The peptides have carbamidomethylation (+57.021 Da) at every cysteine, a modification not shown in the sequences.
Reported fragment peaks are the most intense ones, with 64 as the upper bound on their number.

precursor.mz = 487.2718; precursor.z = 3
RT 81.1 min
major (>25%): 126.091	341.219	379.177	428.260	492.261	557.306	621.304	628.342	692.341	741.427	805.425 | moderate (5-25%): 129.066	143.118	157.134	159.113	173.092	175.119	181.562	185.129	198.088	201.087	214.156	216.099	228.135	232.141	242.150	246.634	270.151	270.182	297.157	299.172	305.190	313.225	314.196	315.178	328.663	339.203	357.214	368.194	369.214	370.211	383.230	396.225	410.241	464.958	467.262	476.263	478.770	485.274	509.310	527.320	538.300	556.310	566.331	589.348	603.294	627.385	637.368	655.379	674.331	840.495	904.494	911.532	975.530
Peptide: GASVK[Acetyl]AVLAELM[Oxidation]GR
Probability correct: 99%
Modifications: acetylation on K5 and oxidation on M12 | Elemental formula: C62H110N18O20S | Theoretical neutral mass: 1458.7864 Da | Precursor error: +4.9 ppm | Intensity explained: 84% | Backbone bonds with an ion: 11 of 13 | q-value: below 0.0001 | From protein: Pyruvate dehydrogenase E1 component subunit alpha, mitochondrial (PDA1, P16387) | Protein positions: 148-161 | Organism: Saccharomyces cerevisiae | Measured neutral mass: 1458.794 Da | Order not shown by the fragments: G1-A2, V4-K5
Peaks accounted for: 126.091 imm K(ac)-NH3, 129.066 b2, 143.118 imm K(ac), 157.134 int(LA-CO), 173.092 int(AE-CO), 175.119 y1, 185.129 int(LA), 198.088 b3-H2O, 201.087 int(AE), 214.156 int(K[Acetyl]A-CO), 216.099 b3, 232.141 y2, 242.150 int(K[Acetyl]A), 246.634 y4(2+), 270.182 int(VK[Acetyl]), 297.157 b4-H2O, 315.178 y3-CH4SO, 339.203 int(SVK[Acetyl]-H2O), 341.219 int(VK[Acetyl]A), 357.214 int(SVK[Acetyl]), 379.177 y3, 428.260 y4-CH4SO, 467.262 b5-H2O, 476.263 b10-NH3(2+), 485.274 b5, 492.261 y4, 538.300 b6-H2O, 556.310 b6, 557.306 y5-CH4SO, 603.294 y5-H2O, 621.304 y5, 627.385 a7, 628.342 y6-CH4SO, 637.368 b7-H2O, 655.379 b7, 674.331 y6-H2O, 692.341 y6, 741.427 y7-CH4SO, 805.425 y7, 840.495 y8-CH4SO, 904.494 y8, 911.532 y9-CH4SO, 975.530 y9

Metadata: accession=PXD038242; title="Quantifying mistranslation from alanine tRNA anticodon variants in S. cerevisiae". Origin (species): Saccharomyces cerevisiae. The sample: material: cells; medium: medium lacking leucine and uracil. enzyme=trypsin. Acquisition: HCD on Orbitrap Eclipse.